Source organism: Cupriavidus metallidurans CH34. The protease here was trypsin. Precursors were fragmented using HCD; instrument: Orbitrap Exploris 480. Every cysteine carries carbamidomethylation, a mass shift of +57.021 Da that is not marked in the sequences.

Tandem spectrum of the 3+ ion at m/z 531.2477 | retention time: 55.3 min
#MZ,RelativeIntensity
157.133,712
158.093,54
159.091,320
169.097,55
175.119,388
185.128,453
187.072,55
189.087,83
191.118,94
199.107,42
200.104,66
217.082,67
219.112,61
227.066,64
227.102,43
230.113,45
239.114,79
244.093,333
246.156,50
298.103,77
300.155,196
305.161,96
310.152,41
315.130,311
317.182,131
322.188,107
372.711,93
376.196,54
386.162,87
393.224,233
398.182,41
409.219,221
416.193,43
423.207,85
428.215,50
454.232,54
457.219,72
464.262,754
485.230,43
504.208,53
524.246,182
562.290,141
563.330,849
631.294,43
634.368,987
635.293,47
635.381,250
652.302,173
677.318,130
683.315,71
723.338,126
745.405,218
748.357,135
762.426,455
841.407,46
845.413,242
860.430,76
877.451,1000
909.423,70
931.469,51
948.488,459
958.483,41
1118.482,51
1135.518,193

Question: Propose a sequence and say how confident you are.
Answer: FATHPEWAQDYAR
Match probability: 99%
Other contenders: n/a

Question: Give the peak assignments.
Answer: 158.093 y1-NH3, 159.091 imm. W, 175.119 y1, 191.118 a2, 219.112 b2, 246.156 y2, 409.219 y3, 457.219 b4, 524.246 y4, 652.302 y5, 683.315 b6, 723.338 y6, 909.423 y7, 1118.482 y9-NH3, 1135.518 y9
Probably co-isolated: LADQAVAAFR, 2+, precursor 531.29. Ions: 185.128 b2, 300.155 b3, 322.188 y2, 393.224 y3, 428.215 b4, 464.262 y4, 563.330 y5, 634.368 y6, 762.426 y7, 877.451 y8, 948.488 y9